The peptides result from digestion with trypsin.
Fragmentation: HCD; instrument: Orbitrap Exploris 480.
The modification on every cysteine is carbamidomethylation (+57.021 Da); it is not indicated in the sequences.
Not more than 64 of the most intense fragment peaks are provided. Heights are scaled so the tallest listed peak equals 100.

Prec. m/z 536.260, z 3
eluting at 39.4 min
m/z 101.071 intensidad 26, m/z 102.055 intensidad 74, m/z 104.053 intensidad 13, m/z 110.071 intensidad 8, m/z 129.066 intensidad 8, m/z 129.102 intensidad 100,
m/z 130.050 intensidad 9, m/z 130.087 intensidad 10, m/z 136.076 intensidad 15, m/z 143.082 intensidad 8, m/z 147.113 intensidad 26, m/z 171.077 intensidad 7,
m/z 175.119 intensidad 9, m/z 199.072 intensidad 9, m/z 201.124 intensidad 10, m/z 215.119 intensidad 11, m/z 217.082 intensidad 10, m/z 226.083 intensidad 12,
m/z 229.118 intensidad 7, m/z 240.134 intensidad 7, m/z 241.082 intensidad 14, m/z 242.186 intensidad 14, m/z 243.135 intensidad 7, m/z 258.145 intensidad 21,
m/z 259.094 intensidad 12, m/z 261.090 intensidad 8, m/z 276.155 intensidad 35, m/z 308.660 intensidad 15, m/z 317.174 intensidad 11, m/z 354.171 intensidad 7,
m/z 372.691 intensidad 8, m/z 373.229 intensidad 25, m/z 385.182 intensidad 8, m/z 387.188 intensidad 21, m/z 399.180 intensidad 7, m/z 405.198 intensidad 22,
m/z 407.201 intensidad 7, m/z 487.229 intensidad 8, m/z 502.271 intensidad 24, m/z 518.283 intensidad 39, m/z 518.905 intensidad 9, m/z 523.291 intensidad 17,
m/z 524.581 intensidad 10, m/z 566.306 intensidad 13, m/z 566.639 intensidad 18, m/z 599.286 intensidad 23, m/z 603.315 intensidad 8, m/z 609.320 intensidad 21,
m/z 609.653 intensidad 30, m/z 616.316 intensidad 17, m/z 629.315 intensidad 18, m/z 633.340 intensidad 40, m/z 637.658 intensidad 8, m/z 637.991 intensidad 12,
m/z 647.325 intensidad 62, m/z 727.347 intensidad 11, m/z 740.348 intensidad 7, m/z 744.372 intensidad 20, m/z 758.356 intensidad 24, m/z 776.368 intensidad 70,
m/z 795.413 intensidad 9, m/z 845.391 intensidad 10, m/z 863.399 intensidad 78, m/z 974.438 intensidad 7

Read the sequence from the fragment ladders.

In neutral form, the 3+ precursor at m/z 536.260 has a mass of 1605.758 Da.

The y-ion series, read from the C-terminus, with a start of 19.018 (water plus a proton):
y1 147.113: +128.095 = K
y2 276.155: +129.042 = E
y3 405.198: +129.043 = E
y4 518.283: +113.085 = L/I
y5 647.325: +129.042 = E
y6 776.368: +129.043 = E
y7 863.399: +87.031 = S
From: last y ion; to: whole peptide (MH+); difference: 743.37 = unidentified residues

b ions: N-terminus first, starting mass one proton (1.007):
b2 242.186: +241.179 = a gap, perhaps K + L/I
b3 373.229: +131.043 = M
b4 502.271: +129.042 = E
b5 616.316: +114.045 = N
b6 744.372: +128.056 = Q

Combined: [241.179 Da]MENQSEELEEK. These steps give only the mass of each gap. Each L may be isoleucine.

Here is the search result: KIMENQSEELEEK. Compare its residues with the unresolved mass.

241.179 Da is KI, whose residues add up to 241.179.
Whole peptide: calculated 1605.756 Da, measured 1605.758.

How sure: firm
Fragment ions: 101.07 (immonium Q); 102.06 (immonium E); 104.05 (immonium M); 129.10 (y1-H2O); 130.09 (y1-NH3); 147.11 (y1); 199.07 (internal-SE-H2O); 217.08 (internal-SE); 241.08 (internal-EE-H2O); 242.19 (b2); 243.14 (internal-EL); 258.15 (y2-H2O); 259.09 (internal-EE); 261.09 (internal-ME); 276.16 (y2); 308.66 (b5^2+); 372.69 (b6^2+); 373.23 (b3); 387.19 (y3-H2O); 405.20 (y3); 407.20 (b7-H2O^2+); 487.23 (y8-H2O^2+); 502.27 (b4); 518.28 (y4); 599.29 (b5-NH3); 616.32 (b5); 629.32 (y5-H2O); 647.33 (y5); 727.35 (b6-NH3); 744.37 (b6); 758.36 (y6-H2O); 776.37 (y6); 845.39 (y7-H2O); 863.40 (y7); 974.44 (y8-NH3)